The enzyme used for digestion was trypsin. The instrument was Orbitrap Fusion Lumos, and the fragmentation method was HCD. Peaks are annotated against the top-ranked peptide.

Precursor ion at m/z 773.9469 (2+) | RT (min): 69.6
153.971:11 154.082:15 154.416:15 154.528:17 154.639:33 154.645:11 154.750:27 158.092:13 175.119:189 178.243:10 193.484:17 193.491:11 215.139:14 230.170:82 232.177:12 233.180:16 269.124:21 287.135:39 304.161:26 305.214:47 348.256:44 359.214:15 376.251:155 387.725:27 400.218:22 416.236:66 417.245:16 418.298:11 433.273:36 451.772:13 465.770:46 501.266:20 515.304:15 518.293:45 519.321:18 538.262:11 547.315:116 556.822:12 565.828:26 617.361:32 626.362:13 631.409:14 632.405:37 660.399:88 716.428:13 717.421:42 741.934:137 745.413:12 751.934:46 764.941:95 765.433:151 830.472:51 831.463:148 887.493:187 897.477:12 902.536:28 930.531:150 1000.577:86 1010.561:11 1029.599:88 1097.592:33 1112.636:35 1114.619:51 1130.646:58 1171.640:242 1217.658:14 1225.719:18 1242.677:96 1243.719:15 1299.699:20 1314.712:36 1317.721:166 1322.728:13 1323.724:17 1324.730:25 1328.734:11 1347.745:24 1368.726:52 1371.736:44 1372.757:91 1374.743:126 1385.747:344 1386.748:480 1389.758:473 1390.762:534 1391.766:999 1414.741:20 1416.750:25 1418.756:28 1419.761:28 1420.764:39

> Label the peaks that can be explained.
175.119: y1; 304.161: y2; 417.245: y3; 518.293: y4; 617.361: y5; 716.428: y6; 830.472: y8; 887.493: y9; 1000.577: y10; 1114.619: y11; 1171.640: y12; 376.251: b1; 433.273: b2; 547.315: b3; 660.399: b4; 717.421: b5; 831.463: b7; 930.531: b8; 1029.599: b9; 1130.646: b10; 158.092: y1-NH3; 287.135: y2-NH3; 400.218: y3-NH3; 501.266: y4-NH3; 1097.592: y11-NH3; 1112.636: b10-H2O; 1225.719: b11-H2O; 348.256: a1; 519.321: a3; 632.405: a4; 902.536: a8; 764.941: precursor-H2O++; 765.433: precursor-NH3++; 305.214: whole tag

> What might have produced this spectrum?
[TMTpro]-AGNLGGGVVTIER [0.99]

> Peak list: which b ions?
b1, b2, b3, b4, b5, b7, b8, b9 and b10.

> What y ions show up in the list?
y1, y2, y3, y4, y5, y6, y8, y9, y10, y11 and y12.

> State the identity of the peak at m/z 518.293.
Assignment for m/z 518.293: y4, i.e. the last 4 residues (TIER), charge 1+.

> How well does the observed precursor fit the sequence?
Theoretical m/z 773.9472; mass error -0.5 ppm.